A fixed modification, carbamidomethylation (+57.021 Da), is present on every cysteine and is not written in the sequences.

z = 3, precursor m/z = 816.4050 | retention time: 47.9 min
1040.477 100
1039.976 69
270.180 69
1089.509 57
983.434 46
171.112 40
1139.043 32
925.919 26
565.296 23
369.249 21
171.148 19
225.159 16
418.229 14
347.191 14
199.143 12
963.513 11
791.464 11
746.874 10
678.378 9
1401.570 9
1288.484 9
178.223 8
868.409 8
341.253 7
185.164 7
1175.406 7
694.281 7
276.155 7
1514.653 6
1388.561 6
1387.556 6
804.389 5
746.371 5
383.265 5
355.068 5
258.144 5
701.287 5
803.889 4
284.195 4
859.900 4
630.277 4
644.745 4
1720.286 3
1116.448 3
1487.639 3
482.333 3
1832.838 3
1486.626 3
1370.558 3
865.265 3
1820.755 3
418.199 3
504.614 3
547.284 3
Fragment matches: 276.155 (y2+ +EK), 347.191 (y3+ +A), 418.229 (y4+ +A), 565.296 (y5+ +F), 678.378 (y6+ +I), 791.464 (y7+ +L), 963.513 (y9+ +GD), 746.371 (y13++), 803.889 (y14++ +D), 868.409 (y15++ +E), 925.919 (y16++ +D), 983.434 (y17++ +D), 1039.976 (y18++ +I), 1089.509 (y19++ +V), 1139.043 (y20++ +V), 171.112 (b2+ +AV), 270.180 (b3+ +V), 369.249 (b4+ +V), 482.333 (b5+ +I), 258.144 (y2-H2O+), 547.284 (y5-H2O+), 859.900 (y15-NH3++), 1832.838 (y16-H2O+), 341.253 (a4+), 171.148 (int. VV-CO), 199.143 (int. VV), 804.389 (y14++ 13C), 1040.477 (y18++ 13C)
Top hit: AVVVIDDEDRENEGDLIFAAEK [near certain, 99%]
Calculated monoisotopic mass: 2446.1864 Da; Backbone bonds with an ion: 15 of 21

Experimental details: The sample analysed here came from Mycolicibacterium smegmatis. Conditions of this sample: material: cells; genotype: wild type (untagged); time: stationary phase (24 h); medium: Middlebrook 7H9 with 0.2% glycerol and 0.05% Tween 80; extract: anti-FLAG immunoprecipitation eluate. Proteolysis was carried out with trypsin. Measured on Orbitrap Fusion Lumos (HCD).